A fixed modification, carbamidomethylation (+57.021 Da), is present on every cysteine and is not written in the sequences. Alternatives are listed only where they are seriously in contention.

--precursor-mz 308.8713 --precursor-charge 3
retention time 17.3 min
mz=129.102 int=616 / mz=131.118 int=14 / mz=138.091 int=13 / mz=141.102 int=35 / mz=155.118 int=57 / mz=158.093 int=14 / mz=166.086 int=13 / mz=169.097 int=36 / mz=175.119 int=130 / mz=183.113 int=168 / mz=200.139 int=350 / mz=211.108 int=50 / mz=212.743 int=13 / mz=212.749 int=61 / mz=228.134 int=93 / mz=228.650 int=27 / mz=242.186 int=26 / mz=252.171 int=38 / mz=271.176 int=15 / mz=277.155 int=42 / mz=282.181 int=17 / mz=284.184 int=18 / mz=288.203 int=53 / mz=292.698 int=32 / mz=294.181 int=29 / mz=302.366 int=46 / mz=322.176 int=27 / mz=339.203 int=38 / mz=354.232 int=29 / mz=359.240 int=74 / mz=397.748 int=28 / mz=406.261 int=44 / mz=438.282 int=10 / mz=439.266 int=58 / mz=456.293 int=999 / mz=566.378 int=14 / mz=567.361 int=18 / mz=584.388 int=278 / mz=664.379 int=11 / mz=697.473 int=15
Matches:
#1 LNIKPAIR: 99%
Modified residues: none
Precursor error: +0.5 ppm
Bond coverage: 7 of 7
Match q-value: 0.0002
Protein match: Outer membrane protein assembly factor BamB (bamB, Q5X521)
Protein positions: 63-70
Taxon: Legionella pneumophila
Observed mass: 923.592 Da
Termini: one end was not made by the enzyme
Stretches of unproven order: none
Annotation: y4 = 456.293, a2 = 200.139, y5 = 584.388, y1 = 175.119, b2 = 228.134, y3 = 359.240, y4-NH3 = 439.266, y2 = 288.203, b2-NH3 = 211.108, y7++ = 406.261, PA internal = 169.097, PA-CO internal = 141.102, y5++ = 292.698, y7-NH3++ = 397.748, y4++ = 228.650, IK internal = 242.186, y5-NH3++ = 284.184, y5-NH3 = 567.361, PAI internal = 282.181, y2-NH3 = 271.176, y6 = 697.473, y1-NH3 = 158.093, y4-H2O = 438.282

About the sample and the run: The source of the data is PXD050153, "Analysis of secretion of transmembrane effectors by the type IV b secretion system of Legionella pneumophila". Organism(s): Legionella pneumophila. Sucrose gradient membrane fractionation into 12 fractions, optional 8 M urea extraction, SDS-PAGE, in-gel trypsin/chymotrypsin digestion; Easy-nLC 1200 reversed phase 57 or 87 min gradient, Q Exactive HF data-dependent HCD. The proteins were cleaved with trypsin. Acquired with HCD fragmentation.